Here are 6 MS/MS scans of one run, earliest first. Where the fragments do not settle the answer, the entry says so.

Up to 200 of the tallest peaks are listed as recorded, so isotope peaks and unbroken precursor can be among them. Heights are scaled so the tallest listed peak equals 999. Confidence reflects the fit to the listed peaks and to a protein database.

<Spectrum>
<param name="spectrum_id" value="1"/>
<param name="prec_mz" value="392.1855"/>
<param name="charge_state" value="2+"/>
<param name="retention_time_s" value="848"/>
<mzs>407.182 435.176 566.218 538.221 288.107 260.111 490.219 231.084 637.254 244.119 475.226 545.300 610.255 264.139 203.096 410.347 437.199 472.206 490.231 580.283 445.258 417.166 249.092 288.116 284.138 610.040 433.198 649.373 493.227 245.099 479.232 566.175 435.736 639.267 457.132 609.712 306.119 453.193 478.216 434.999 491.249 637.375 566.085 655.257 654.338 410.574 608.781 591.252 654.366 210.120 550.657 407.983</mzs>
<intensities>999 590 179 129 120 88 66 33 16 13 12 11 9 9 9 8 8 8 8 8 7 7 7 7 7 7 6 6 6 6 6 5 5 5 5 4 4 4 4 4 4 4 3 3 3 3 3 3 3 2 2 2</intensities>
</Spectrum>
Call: none found

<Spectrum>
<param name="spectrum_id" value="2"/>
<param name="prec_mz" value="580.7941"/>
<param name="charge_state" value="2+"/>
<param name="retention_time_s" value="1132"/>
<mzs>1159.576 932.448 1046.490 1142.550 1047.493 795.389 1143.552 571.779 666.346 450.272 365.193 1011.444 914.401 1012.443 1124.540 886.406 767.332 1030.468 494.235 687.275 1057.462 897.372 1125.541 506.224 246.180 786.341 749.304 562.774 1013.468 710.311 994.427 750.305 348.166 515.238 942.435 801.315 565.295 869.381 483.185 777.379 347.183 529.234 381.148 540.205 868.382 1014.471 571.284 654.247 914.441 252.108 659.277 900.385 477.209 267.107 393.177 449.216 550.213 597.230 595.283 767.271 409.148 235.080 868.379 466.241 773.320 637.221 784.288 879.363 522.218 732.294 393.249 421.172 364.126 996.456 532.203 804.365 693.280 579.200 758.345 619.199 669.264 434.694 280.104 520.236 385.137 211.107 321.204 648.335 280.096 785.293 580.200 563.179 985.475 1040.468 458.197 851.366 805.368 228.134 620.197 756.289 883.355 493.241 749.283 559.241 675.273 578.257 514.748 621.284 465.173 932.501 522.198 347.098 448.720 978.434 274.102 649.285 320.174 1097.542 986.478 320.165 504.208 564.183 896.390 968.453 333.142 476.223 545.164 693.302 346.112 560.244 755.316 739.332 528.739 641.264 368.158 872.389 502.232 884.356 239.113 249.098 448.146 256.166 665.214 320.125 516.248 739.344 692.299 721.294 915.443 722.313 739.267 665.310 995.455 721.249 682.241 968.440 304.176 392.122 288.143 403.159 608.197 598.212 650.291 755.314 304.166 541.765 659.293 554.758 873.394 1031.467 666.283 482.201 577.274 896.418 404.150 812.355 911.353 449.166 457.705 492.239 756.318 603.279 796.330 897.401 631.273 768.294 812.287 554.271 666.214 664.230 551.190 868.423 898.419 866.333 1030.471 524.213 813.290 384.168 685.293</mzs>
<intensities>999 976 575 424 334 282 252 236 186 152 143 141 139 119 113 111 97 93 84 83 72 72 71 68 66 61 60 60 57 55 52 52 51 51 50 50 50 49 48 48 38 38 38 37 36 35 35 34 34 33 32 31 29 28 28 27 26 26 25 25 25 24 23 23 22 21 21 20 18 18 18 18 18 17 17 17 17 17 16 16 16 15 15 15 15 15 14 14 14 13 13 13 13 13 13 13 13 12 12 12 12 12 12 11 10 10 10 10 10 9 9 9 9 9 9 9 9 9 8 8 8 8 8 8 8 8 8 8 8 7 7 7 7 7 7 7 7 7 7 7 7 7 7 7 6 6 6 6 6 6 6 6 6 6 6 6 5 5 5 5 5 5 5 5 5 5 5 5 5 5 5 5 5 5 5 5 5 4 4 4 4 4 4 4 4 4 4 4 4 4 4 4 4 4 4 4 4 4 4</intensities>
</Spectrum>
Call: unidentified
Part of the spectrum fits: INHETDGFVK (2+, m/z 580.29): b2 = 228.134, y2 = 246.180, b3 = 365.193, y3 = 393.249, y4 = 450.272, b4 = 494.235, y5 = 565.295, b5 = 595.283, y6 = 666.346, b6 = 710.311, b7 = 767.332, y7 = 795.389, b8 = 914.401, y8 = 932.448, b9 = 1013.468, y9 = 1046.490

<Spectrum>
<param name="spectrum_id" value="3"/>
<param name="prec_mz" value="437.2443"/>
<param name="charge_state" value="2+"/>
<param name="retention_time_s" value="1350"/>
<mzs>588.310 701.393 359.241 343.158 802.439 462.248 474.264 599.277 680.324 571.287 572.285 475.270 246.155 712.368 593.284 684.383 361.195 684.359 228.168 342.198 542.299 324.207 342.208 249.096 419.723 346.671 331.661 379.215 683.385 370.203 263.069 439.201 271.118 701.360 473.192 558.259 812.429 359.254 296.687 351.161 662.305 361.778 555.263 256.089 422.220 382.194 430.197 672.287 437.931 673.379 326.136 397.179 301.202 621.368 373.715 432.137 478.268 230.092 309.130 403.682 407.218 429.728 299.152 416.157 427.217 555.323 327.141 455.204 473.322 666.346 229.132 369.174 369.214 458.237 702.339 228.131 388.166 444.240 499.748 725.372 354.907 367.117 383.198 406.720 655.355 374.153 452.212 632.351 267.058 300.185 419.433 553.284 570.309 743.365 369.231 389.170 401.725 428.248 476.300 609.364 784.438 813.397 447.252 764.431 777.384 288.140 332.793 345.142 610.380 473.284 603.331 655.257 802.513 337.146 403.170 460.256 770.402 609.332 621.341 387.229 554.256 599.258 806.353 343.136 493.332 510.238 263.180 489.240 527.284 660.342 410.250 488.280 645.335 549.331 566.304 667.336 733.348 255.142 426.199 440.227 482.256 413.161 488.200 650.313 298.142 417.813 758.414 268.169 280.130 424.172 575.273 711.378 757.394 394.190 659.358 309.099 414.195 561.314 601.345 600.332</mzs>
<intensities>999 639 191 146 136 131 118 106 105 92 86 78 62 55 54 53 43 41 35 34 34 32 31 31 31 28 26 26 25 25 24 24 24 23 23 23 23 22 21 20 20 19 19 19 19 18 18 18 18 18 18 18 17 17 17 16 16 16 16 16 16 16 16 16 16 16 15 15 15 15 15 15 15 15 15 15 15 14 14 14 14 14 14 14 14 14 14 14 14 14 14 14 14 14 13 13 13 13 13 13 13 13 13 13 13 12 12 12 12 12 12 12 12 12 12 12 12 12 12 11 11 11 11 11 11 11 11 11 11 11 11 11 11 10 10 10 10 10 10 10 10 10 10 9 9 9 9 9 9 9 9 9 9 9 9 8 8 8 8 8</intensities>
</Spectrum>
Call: ATINDIAR (95%)
Mass error: +2.8 ppm
Protein's organism: Caulobacter vibrioides
Order taken from the database: A7-R8
Peak annotations: y2 = 246.155, y3 = 359.241, y4 = 474.264, y5 = 588.310, y6 = 701.393, y7 = 802.439, y7++ = 401.725, y2-NH3 = 229.132, y3-NH3 = 342.208, y5-NH3 = 571.287, y6-H2O = 683.385, y6-NH3 = 684.359, y6-H2O++ = 342.198, y7-H2O = 784.438, b3-H2O = 268.169, int IND = 343.158, int NDIA = 414.195, y4 M+1 = 475.270

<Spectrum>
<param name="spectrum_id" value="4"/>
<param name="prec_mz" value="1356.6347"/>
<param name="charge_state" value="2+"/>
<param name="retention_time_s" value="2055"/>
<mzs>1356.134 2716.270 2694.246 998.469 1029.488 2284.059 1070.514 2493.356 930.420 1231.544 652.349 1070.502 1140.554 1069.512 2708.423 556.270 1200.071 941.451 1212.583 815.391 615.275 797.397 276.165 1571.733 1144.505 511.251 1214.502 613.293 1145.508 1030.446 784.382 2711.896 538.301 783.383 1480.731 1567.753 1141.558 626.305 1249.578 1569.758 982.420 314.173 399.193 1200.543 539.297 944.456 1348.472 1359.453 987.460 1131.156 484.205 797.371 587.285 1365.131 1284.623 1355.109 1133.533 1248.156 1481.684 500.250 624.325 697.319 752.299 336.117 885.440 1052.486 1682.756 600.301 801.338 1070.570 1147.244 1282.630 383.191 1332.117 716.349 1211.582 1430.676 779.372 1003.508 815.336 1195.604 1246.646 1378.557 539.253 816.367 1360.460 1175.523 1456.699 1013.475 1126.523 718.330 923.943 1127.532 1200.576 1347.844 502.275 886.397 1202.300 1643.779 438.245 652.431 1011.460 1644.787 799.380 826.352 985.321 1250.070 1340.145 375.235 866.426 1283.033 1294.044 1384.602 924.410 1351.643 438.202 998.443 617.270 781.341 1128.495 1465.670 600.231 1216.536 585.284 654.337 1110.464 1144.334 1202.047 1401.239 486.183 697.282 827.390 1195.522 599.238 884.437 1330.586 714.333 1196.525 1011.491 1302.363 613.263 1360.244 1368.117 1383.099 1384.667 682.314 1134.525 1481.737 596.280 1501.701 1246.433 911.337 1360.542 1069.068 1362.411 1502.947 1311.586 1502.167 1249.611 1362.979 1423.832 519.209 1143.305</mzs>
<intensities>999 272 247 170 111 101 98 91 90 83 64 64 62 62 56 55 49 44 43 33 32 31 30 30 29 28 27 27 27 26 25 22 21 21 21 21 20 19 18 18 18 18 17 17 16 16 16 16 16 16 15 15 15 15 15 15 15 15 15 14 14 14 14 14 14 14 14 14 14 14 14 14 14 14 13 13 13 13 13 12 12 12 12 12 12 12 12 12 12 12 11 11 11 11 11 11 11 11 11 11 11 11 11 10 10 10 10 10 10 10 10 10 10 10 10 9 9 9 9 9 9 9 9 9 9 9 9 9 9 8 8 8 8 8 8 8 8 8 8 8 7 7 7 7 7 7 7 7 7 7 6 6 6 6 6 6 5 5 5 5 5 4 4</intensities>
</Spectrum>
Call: no reliable match
Part of the spectrum fits: VDVNQGTTDVDSPTAAAAGGTMNYVTR (2+, m/z 1356.13): y2 = 276.165, b3 = 314.173, y3 = 375.235, y4 = 538.301, b5 = 556.270, b6 = 613.293, y6 = 783.383, b8 = 815.391, b9 = 930.420, y8 = 941.451, y9 = 998.469, b10 = 1029.488, y10 = 1069.512, y11 = 1140.554, b11 = 1144.505, y12 = 1211.582, b12 = 1231.544, y16 = 1567.753, y23 = 2284.059

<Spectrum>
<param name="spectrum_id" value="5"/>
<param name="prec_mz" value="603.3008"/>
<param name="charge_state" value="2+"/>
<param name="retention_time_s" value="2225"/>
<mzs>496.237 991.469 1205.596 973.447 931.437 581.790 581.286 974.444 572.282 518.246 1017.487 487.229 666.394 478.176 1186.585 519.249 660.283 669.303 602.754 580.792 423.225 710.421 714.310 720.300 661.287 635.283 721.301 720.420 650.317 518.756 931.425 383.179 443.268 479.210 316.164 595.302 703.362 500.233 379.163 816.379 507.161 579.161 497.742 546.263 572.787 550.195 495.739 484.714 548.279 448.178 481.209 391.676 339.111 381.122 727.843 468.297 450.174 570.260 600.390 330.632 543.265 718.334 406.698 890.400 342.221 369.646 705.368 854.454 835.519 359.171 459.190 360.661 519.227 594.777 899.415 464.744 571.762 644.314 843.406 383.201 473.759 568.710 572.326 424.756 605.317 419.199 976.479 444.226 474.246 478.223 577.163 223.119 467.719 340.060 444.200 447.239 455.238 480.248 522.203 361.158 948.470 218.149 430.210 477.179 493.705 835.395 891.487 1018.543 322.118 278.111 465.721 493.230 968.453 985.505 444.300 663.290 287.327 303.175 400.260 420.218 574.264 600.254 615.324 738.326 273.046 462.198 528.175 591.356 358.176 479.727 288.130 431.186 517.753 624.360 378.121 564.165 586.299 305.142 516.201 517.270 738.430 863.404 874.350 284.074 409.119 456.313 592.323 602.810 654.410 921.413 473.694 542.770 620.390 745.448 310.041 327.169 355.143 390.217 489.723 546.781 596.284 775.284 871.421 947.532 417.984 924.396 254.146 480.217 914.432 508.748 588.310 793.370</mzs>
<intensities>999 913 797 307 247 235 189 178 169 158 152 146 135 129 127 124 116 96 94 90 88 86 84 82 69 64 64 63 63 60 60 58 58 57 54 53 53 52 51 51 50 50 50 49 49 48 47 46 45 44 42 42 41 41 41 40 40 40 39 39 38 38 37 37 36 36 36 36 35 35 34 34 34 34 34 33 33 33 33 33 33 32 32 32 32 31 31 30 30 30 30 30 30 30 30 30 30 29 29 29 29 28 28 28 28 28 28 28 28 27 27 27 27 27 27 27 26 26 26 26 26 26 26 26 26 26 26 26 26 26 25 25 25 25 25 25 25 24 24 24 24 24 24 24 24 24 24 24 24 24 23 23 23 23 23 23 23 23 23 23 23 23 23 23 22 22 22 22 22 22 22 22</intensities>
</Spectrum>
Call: not identified

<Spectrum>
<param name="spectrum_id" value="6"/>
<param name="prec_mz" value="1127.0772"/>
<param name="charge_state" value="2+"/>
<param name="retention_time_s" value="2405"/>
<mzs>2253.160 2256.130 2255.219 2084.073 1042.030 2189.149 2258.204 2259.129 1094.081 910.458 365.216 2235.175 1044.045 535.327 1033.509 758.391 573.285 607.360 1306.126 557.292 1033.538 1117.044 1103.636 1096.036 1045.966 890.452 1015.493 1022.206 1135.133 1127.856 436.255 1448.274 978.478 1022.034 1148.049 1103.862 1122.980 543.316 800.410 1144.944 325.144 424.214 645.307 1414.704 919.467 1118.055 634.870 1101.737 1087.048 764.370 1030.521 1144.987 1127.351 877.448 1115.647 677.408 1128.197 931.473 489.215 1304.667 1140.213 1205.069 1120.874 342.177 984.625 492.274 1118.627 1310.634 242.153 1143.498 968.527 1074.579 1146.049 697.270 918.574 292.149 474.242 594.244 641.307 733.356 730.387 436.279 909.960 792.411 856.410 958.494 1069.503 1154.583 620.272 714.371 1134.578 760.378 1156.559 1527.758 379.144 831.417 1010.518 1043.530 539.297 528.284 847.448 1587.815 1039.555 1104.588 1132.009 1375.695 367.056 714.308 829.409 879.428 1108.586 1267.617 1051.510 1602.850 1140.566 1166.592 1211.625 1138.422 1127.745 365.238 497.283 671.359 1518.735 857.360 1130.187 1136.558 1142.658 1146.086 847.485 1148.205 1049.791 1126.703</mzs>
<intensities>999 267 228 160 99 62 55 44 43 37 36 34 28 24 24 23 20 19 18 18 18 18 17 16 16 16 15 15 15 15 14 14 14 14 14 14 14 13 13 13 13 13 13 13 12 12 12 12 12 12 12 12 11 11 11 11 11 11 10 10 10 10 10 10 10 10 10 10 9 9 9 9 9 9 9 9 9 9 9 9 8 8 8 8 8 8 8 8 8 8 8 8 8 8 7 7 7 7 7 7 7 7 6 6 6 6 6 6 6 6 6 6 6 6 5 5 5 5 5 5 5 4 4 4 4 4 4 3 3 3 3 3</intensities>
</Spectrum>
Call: LGVGM[Oxidation]QGVAQGEAAYQAAVAFAK (90%)
Mass error: +6.2 ppm
Protein's organism: Caulobacter vibrioides
Order taken from the database: L1-G2, V3-M5, Q6-V8, A9-A13, Y15-Q16, F21-K23
Peak annotations: y3 = 365.216, y4 = 436.255, y5 = 535.327, y7 = 677.408, y9 = 968.527, y10 = 1039.555, y18++ = 890.452, y21++ = 1042.030, b5 = 474.242, b8 = 758.391, y21-NH3++ = 1033.509, b7-H2O = 641.307, b14-H2O = 1267.617, precursor = 2253.160

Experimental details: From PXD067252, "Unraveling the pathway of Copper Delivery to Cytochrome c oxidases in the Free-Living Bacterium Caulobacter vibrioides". The biological material was derived from Caulobacter vibrioides NA1000. Experimental condition: strain: NA1000; material: whole cells. The sample was digested using trypsin. The instrument used was timsTOF Pro.